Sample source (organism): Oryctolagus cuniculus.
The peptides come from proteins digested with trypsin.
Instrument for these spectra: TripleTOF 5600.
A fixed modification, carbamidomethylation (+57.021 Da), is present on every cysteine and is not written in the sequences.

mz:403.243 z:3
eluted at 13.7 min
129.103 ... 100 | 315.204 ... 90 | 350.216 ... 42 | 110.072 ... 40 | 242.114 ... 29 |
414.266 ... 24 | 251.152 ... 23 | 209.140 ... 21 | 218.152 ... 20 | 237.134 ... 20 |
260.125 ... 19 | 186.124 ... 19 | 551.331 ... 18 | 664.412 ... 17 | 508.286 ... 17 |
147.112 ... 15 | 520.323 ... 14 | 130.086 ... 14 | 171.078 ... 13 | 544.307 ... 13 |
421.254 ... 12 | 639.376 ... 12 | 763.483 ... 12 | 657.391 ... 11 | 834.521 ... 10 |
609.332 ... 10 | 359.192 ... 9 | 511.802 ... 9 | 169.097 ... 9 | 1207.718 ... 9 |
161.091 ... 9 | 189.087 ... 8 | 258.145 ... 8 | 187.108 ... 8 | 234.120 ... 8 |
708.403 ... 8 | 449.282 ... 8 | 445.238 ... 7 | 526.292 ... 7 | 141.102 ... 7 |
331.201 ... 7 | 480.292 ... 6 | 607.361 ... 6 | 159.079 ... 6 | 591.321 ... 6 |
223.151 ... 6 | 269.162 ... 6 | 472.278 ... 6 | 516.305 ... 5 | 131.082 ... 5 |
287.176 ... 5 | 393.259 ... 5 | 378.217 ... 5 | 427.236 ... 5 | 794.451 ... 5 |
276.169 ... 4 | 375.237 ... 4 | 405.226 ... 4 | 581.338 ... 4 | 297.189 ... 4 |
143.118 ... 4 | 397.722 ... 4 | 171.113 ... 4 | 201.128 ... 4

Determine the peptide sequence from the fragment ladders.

With m/z 403.243 and charge 3+, the precursor has a neutral mass of 1206.707 Da.

The y ions, taken from the C-terminus, build up from water plus a proton (19.018):
y1 147.112: +128.094 = K
y2 218.152: +71.040 = A
y3 315.204: +97.052 = P
y4 414.266: +99.062 = V
y5 551.331: +137.065 = H
y6 664.412: +113.081 = L/I
y7 763.483: +99.071 = V
y8 834.521: +71.038 = A
Delta mass, final y ion to intact peptide (MH+): 373.19 = a gap that this step does not resolve

Stepping through the b ions from the N-terminus, beginning from a proton (1.007):
b2 186.124: +185.117 = a mass that would fit G + K
b3 287.176: +101.052 = T
b5 445.238: +158.062 = a mass that would fit A + S, or G + T
b6 544.307: +99.069 = V
b7 657.391: +113.084 = L/I
b8 794.451: +137.060 = H

Joining the ladders at b 287.176 and y 834.521: 87.02 = S

From these steps alone: {185.117}TSAVLHVPAK. Mass does not tell L from I, so L stands for either.

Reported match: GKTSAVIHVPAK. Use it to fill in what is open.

GK weighs 185.116, for the gap of 185.117.
Peptide mass: 1206.708 Da (calculated).

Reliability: confident, 99%
Fragment ions:
| m/z | ion |
|---|---|
| 147.112 | y1 |
| 218.152 | y2 |
| 315.204 | y3 |
| 414.266 | y4 |
| 551.331 | y5 |
| 276.169 | y5(2+) |
| 664.412 | y6 |
| 763.483 | y7 |
| 834.521 | y8 |
| 511.802 | y10(2+) |
| 186.124 | b2 |
| 287.176 | b3 |
| 445.238 | b5 |
| 544.307 | b6 |
| 657.391 | b7 |
| 794.451 | b8 |
| 397.722 | b8(2+) |
| 129.103 | y1-H2O |
| 130.086 | y1-NH3 |
| 297.189 | y3-H2O |
| 169.097 | b2-NH3 |
| 269.162 | b3-H2O |
| 427.236 | b5-H2O |
| 526.292 | b6-H2O |
| 639.376 | b7-H2O |
| 1207.718 | parent |
| 143.118 | AV-CO internal |
| 161.091 | TS-CO internal |
| 171.078 | TS-H2O internal |
| 171.113 | AV internal |
| 189.087 | TS internal |
| 209.140 | HV-CO internal |
| 237.134 | HV internal |
| 242.114 | TSA-H2O internal |
| 251.152 | IH internal |
| 258.145 | SAV internal |
| 260.125 | TSA internal |
| 350.216 | VIH internal |
| 359.192 | TSAV internal |
| 405.226 | HVPA internal |
| 421.254 | AVIH internal |
| 110.072 | Imm-H |